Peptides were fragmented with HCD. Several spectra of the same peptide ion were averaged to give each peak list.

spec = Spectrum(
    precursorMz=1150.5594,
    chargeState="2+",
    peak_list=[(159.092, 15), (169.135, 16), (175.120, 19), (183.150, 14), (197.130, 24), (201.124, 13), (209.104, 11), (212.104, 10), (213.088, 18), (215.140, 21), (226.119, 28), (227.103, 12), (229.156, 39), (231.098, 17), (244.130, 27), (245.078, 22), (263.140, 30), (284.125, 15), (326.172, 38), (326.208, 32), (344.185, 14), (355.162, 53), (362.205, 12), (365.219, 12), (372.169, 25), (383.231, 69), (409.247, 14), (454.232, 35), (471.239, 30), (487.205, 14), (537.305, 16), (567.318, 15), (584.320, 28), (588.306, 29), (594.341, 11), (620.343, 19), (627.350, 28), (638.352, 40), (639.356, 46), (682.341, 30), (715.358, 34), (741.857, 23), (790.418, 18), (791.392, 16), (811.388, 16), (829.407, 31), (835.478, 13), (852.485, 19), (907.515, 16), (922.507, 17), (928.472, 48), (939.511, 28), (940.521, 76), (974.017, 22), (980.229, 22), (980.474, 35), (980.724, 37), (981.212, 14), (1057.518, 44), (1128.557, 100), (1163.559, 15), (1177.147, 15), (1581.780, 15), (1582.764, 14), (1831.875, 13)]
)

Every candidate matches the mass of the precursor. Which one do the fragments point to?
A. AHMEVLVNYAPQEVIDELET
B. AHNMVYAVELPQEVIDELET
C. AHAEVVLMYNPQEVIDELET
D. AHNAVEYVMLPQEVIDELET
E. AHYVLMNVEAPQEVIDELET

AHYVLMNVEAPQEVIDELET (E).

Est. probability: 0.99
Fragment matches:
b2	209.104
y2-18	231.098
y3-18	344.185
PQE internal	355.162
b3	372.169
PQEV internal	454.232
b4	471.239
DELE internal	487.205
PQEVI internal	567.318
b5	584.320
PQEVID internal	682.341
b6	715.358
b13^2	741.857
b14^2	791.392
b7-18	811.388
b7	829.407
b8	928.472
b9	1057.518
b10	1128.557
b14	1581.780
b14 iso1	1582.764